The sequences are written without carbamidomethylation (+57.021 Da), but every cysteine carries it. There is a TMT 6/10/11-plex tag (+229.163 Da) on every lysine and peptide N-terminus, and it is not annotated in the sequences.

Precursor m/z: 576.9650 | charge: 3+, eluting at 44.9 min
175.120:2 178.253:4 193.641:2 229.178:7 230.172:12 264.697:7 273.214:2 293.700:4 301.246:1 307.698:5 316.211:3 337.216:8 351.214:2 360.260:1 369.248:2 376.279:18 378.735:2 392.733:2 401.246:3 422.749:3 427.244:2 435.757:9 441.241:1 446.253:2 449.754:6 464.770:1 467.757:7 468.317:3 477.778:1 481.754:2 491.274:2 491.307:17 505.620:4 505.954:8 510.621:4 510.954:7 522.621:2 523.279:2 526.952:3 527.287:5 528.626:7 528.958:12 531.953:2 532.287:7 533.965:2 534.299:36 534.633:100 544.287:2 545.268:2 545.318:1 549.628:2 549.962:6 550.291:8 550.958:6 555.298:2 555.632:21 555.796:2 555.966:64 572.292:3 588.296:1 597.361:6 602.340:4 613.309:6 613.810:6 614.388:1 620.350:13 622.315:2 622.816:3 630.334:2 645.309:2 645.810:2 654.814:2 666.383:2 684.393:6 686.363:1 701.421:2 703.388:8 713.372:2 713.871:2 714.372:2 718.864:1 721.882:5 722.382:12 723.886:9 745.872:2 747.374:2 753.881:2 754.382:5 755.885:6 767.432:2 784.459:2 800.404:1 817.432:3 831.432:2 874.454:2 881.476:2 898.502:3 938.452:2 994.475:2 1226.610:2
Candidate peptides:
#1 RVESM[Oxidation]NM[Oxidation]EDK	90%
Modifications: oxidation on M5 and oxidation on M7
Molecular formula: C64[13C]8H123N17[15N]2O25S2
Backbone bonds with an ion: 7 of 9
Protein match: Transcription termination/antitermination protein NusG (nusG, B8G1U9)
Residues: 25-34
Taxon: Desulfitobacterium hafniense
Residues the ladder does not order: V2-E3, M5-N6
Fragment matches: 193.641 b1²⁺ | 230.172 tag ion | 307.698 b3²⁺ | 351.214 b4²⁺ | 376.279 y1 | 468.317 b2-NH3 | 481.754 b6²⁺ | 491.307 y2 | 555.632 p-CH4SO³⁺ | 597.361 b3-NH3 | 602.340 y3-H2O | 614.388 b3 | 620.350 y3 | 684.393 b4-NH3 | 701.421 b4 | 703.388 y4-CH4SO | 784.459 b5-CH4SO | 817.432 y5-CH4SO | 831.432 b5-NH3 | 898.502 b6-CH4SO

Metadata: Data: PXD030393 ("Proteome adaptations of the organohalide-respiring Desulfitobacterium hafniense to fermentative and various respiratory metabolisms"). The sample is from Desulfitobacterium hafniense DCB-2. Conditions of this sample: strain: DCB-2; material: cells; extract: OFF-Gel peptide fraction; fraction: 01. The proteins had been digested by trypsin. The mass spectrometer used was Orbitrap Fusion Lumos, with HCD as the fragmentation method.